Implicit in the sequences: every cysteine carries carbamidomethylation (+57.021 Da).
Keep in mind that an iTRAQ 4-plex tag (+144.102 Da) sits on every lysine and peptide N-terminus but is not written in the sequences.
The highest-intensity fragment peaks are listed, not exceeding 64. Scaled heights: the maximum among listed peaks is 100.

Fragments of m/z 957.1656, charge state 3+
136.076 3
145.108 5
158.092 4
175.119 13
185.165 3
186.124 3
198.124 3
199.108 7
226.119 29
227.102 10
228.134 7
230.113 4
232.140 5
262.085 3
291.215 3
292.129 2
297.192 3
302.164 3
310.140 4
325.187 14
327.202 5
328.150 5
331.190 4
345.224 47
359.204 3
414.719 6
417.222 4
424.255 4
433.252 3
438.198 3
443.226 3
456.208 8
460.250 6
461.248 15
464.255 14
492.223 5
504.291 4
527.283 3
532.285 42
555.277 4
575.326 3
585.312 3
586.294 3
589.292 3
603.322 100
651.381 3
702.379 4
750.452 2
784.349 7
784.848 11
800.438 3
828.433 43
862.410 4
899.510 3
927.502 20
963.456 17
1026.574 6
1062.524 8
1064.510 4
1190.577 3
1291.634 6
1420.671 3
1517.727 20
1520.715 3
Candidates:
1. STQAAPQVVLNVPETQVTCLEN[Deamidated]GLR | 99%
Modifications: deamidation on N22 | Bond coverage: 19 of 24 | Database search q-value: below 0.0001 | From protein: Mitochondrial-processing peptidase subunit beta (Pmpcb, Q9CXT8) | Protein's organism: Mus musculus | Residues the ladder does not order: T2-Q3, P6-Q7, L10-V12, G23-L24
Matched peaks:
603.322  b5+
345.224  y3+
828.433  b7+
532.285  b4+
226.119  int. PQ
1517.727  y13+
927.502  b8+
963.456  y8+
461.248  b3+
325.187  int. PQV
175.119  y1+
227.102  int. PE
1062.524  y9+
456.208  int. PETQ
228.134  int. QV
199.108  int. PE-CO
460.250  y4+
1026.574  b9+
1291.634  y11+
145.108  tag ion
327.202  int. QVV
328.150  int. PET
232.140  b1+
555.277  int. PETQV
310.140  int. PET-H2O
424.255  int. PQVV
504.291  a4+
230.113  int. TQ
862.410  y7+
158.092  y1-NH3+
702.379  y6+
800.438  a7+
433.252  a3+
443.226  y4-NH3+
575.326  a5+
651.381  int. PQVVLN
585.312  b5-H2O+
198.124  int. PQ-CO
1190.577  y10+
262.085  int. TC
589.292  y5+
1420.671  y12+
586.294  b5-NH3+
899.510  a8+

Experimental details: The sample was taken from Mus musculus. The sample: material: sperm; itraq mix: Cmtm4 knockout and wild type. Digestion: trypsin. MS instrument: Q Exactive.